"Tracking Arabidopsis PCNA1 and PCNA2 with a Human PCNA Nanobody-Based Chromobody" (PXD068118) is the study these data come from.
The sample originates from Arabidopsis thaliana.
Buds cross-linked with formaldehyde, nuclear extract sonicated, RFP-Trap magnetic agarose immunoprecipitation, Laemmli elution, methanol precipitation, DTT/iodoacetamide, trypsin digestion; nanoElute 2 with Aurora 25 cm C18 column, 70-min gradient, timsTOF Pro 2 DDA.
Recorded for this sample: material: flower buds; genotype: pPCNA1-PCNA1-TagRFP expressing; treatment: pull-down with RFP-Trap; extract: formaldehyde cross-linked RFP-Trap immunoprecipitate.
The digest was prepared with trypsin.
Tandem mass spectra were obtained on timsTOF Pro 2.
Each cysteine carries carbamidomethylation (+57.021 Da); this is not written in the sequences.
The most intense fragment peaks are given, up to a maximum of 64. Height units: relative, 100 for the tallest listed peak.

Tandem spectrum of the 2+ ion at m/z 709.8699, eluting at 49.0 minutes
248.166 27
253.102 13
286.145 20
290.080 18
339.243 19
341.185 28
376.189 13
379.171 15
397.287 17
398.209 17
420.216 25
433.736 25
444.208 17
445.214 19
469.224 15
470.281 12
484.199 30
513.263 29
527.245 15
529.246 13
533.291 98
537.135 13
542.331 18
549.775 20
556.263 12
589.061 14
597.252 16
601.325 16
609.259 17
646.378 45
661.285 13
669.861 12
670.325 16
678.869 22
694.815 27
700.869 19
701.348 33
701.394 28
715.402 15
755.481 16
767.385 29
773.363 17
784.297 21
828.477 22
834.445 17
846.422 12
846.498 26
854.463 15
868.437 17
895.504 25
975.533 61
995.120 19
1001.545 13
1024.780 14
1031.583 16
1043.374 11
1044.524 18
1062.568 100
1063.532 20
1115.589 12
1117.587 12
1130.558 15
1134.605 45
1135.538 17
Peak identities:
m/z 420.216: y4
m/z 533.291: y5 +L
m/z 646.378: y6 +L
m/z 846.498: y8 +SI
m/z 975.533: y9 +E
m/z 1062.568: y10 +S
m/z 286.145: b3 +GDL
m/z 444.208: b5 +AS
m/z 773.363: b8 +ESI
m/z 828.477: y8-H2O
m/z 1115.589: y11-H2O
m/z 868.437: b9-H2O
m/z 700.869: precursor-H2O++
m/z 701.348: precursor-NH3++
Candidates, best first: {"GDLASESILLGDTK": "confident"}
Formula: C60H103N15O24; Theoretical neutral mass: 1417.7300 Da; Precursor mass error: -3.4 ppm; Share of listed intensity explained: 36%; Neutral mass: 1417.725 Da